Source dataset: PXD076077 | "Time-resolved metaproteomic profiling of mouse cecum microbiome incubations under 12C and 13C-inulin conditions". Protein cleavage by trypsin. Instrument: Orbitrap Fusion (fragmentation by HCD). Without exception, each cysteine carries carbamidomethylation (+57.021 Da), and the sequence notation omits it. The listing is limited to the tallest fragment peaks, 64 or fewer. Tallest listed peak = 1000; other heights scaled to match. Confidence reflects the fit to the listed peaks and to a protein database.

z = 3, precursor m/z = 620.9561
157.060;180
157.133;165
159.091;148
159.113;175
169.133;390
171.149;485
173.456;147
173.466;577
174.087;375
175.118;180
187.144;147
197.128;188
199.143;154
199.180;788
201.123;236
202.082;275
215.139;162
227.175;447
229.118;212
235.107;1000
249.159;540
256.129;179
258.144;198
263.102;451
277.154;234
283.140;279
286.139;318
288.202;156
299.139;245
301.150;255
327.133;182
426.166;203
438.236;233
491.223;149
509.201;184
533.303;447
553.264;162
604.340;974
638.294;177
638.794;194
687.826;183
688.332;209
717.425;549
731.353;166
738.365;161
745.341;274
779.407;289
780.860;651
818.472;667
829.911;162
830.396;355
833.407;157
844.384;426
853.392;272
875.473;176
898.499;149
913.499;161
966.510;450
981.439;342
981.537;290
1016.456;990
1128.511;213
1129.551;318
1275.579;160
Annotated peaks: none
Possible sequences: not identified